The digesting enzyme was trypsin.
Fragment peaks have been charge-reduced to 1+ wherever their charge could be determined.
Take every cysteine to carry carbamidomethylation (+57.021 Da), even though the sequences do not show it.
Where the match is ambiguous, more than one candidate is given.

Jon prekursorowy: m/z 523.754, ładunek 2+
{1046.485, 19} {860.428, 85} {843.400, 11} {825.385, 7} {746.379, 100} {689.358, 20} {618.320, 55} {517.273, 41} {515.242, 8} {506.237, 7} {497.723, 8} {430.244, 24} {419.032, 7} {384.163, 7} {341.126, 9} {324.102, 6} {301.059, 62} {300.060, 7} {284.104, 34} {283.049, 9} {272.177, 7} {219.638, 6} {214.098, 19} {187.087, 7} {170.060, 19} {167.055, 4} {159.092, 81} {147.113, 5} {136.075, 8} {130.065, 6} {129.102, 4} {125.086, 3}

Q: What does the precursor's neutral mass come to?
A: Taking the proton mass 1.00728 off the m/z and then multiplying by 2 gives 1045.493 Da.

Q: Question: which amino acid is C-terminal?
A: The residue is arginine (R).

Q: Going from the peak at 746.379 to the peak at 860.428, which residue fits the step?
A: Subtraction gives 114.049, which matches the residue mass of asparagine (N) (114.043).

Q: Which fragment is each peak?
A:
- 746.379: y8
- 860.428: y9
- 159.092: imm. W
- 618.320: y6
- 517.273: y5
- 284.104: b2-NH3
- 430.244: y4
- 689.358: y7
- 843.400: y9-NH3
- 341.126: b3-NH3
- 515.242: prec-NH3(2+)
- 272.177: y2

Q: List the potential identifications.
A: WNGATSGTPR
Estimated confidence: 0.99
Also possible: none found

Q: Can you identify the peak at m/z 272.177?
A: The signal at m/z 272.177 corresponds to y2, namely the last 2 residues (PR), charge 1+.